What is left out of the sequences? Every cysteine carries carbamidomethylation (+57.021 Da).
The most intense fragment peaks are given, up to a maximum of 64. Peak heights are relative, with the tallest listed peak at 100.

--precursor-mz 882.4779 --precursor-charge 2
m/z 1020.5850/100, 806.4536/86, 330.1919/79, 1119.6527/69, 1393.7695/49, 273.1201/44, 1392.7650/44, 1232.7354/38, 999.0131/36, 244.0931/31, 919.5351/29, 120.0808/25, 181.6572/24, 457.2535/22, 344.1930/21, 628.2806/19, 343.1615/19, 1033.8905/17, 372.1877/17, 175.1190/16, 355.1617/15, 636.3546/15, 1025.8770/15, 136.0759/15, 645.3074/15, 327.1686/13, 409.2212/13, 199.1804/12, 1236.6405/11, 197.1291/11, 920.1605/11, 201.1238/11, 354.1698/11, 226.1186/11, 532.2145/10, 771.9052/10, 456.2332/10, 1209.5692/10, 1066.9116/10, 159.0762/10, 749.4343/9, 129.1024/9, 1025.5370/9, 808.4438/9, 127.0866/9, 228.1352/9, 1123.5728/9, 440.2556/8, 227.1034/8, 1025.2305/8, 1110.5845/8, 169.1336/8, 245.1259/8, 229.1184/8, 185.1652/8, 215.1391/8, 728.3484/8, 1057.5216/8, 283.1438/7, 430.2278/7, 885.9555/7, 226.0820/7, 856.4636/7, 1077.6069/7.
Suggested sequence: TGNVCLVTLGLNLFSR (confident, 99%)
Mass error: +0.7 ppm; Intensity explained: 57%; Backbone bonds with an ion: 12 of 15; Protein match: 2-isopropylmalate synthase (leuA, P9WQB3); Measured neutral mass: 1762.941 Da; Stretches of unproven order: T1-G2, N12-L13, F14-S15
Marked peaks:
  120.0808 immonium F
  159.0762 b2
  175.1190 y1
  197.1291 int. TL-H2O
  201.1238 int. VT
  215.1391 int. TL
  228.1352 int. LN
  245.1259 a3
  273.1201 b3
  344.1930 a4
  355.1617 b4-NH3
  372.1877 b4
  409.2212 y3
  532.2145 b5
  628.2806 b6-NH3
  636.3546 y5
  645.3074 b6
  749.4343 y6
  806.4536 y7
  919.5351 y8
  1020.5850 y9
  1119.6527 y10
  1232.7354 y11
  1392.7650 y12
  1393.7695 y12 iso1

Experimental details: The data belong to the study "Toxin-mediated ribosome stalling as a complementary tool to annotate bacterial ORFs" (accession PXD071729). The sample derives from Mycobacterium tuberculosis H37Rv. The proteins had been digested by trypsin. Mass spectrometer: Orbitrap Eclipse.